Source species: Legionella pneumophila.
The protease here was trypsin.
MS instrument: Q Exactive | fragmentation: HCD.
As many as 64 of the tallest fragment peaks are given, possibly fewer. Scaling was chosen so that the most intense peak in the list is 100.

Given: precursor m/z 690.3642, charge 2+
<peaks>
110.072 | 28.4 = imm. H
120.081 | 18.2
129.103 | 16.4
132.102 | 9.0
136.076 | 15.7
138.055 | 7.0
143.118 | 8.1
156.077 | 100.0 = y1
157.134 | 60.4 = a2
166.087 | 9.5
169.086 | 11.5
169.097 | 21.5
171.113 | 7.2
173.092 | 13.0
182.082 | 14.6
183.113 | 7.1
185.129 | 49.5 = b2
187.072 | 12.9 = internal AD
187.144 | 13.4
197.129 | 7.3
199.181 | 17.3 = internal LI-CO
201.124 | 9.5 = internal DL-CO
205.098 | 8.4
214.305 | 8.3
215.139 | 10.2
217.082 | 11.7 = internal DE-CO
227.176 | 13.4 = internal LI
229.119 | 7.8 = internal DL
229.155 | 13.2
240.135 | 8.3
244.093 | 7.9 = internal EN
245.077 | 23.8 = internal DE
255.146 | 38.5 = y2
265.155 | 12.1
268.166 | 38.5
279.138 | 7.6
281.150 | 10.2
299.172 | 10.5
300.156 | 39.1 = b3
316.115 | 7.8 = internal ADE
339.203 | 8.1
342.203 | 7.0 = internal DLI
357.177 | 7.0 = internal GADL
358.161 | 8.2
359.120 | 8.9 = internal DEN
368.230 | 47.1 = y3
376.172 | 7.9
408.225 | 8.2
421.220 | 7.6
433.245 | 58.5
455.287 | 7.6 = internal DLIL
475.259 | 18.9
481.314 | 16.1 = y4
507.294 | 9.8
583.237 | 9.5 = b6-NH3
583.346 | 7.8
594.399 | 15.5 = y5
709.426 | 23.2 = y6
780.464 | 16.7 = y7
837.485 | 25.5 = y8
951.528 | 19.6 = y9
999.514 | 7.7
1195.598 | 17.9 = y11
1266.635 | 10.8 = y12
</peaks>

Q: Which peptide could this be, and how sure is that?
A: {"IADENGADLILVH": "99%"}

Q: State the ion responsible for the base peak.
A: The signal at m/z 156.077 corresponds to y1, namely the last residue (H), charge 1+.